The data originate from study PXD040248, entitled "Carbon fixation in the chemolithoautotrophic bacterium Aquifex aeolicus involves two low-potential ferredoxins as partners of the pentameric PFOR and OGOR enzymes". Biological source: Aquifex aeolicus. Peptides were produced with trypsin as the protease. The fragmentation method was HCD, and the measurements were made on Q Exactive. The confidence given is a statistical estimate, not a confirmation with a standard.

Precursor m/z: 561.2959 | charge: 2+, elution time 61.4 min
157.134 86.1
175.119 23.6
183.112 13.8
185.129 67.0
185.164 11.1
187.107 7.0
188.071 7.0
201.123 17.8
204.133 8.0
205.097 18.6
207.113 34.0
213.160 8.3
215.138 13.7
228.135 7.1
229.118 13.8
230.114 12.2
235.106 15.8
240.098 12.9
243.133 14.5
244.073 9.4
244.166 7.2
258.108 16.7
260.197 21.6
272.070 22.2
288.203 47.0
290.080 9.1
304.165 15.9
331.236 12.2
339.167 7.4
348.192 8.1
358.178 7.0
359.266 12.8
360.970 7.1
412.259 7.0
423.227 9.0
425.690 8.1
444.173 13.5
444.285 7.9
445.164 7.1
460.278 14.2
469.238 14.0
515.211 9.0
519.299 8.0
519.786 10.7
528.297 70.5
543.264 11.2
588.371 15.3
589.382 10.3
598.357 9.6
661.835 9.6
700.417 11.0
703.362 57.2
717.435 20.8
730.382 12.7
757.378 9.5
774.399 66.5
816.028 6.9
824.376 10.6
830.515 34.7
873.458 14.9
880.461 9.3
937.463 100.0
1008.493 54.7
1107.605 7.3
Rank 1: LAYANEEAIK [very strong, 99%]
PTMs: none | Precursor error: +0.7 ppm | Matched intensity: 46% | Bond coverage: 7 of 9 | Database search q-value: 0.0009 | Termini: one end was not made by the enzyme | Residues whose order the peaks leave open: N5-E6, I9-K10
Annotated peaks:
157.134 86.1 = a(2)
175.119 23.6 = ?
183.112 13.8 = ?
185.129 67.0 = b(2)
185.164 11.1 = ?
187.107 7.0 = ?
188.071 7.0 = ?
201.123 17.8 = ?
204.133 8.0 = ?
205.097 18.6 = ?
207.113 34.0 = internal AY-CO
213.160 8.3 = ?
215.138 13.7 = ?
228.135 7.1 = ?
229.118 13.8 = ?
230.114 12.2 = ?
235.106 15.8 = internal AY
240.098 12.9 = ?
243.133 14.5 = ?
244.073 9.4 = ?
244.166 7.2 = ?
258.108 16.7 = ?
260.197 21.6 = y(2)
272.070 22.2 = ?
288.203 47.0 = ?
290.080 9.1 = ?
304.165 15.9 = ?
331.236 12.2 = y(3)
339.167 7.4 = ?
348.192 8.1 = b(3)
358.178 7.0 = ?
359.266 12.8 = ?
360.970 7.1 = ?
412.259 7.0 = ?
423.227 9.0 = ?
425.690 8.1 = ?
444.173 13.5 = internal ANEE
444.285 7.9 = ?
445.164 7.1 = ?
460.278 14.2 = y(4)
469.238 14.0 = y(8) 2+
515.211 9.0 = ?
519.299 8.0 = ?
519.786 10.7 = ?
528.297 70.5 = ?
543.264 11.2 = ?
588.371 15.3 = ?
589.382 10.3 = ?
598.357 9.6 = ?
661.835 9.6 = ?
700.417 11.0 = ?
703.362 57.2 = y(6)
717.435 20.8 = ?
730.382 12.7 = ?
757.378 9.5 = y(7)-NH3
774.399 66.5 = y(7)
816.028 6.9 = ?
824.376 10.6 = ?
830.515 34.7 = ?
873.458 14.9 = ?
880.461 9.3 = ?
937.463 100.0 = y(8)
1008.493 54.7 = y(9)
1107.605 7.3 = ?